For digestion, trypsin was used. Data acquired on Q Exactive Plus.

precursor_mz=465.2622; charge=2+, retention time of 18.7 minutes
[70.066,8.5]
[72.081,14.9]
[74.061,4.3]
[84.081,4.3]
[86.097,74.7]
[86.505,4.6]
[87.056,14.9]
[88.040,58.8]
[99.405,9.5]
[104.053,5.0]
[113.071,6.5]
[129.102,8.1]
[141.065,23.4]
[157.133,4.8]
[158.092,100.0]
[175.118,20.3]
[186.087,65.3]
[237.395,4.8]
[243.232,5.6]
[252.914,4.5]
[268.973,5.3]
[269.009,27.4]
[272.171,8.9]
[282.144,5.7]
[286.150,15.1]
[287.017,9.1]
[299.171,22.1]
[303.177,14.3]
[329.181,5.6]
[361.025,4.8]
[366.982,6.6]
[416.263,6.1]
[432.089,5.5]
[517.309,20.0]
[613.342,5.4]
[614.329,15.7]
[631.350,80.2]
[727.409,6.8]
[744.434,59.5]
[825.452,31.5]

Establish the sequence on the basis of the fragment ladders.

Precursor (2+) at m/z 465.2622: neutral mass 928.510 Da.

Beginning at water plus a proton (19.018), read the y ions from the C-terminus:
y1 175.118: +156.100 = R
y2 303.177: +128.059 = Q
y3 416.263: +113.086 = L/I
y4 517.309: +101.046 = T
y5 631.350: +114.041 = N
y6 744.434: +113.084 = L/I
From: last y ion; to: whole peptide (MH+); difference: 185.08 = maybe A + N, or G + Q; order not shown

b-ion ladder, read starting at the N-terminus, from a single proton (1.007):
b2 186.087: +185.080 = maybe A + N, or G + Q; order not shown
b3 299.171: +113.084 = L/I

Combined: [gap 185.080]LNTLQR. These steps give only the mass of each gap. L = Leu or Ile.

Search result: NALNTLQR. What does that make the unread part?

185.080 = NA (calculated 185.080)
Calculated mass 928.509 Da; observed 928.510 Da.

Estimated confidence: 99%
Peaks accounted for: 74.061 imm. T | 86.097 imm. L/I | 87.056 a1 | 158.092 a2 | 175.118 y1 | 186.087 b2 | 282.144 b3-17 | 286.150 y2-17 | 299.171 b3 | 303.177 y2 | 329.181 LNT internal | 416.263 y3 | 517.309 y4 | 613.342 y5-18 | 614.329 y5-17 | 631.350 y5 | 727.409 y6-17 | 744.434 y6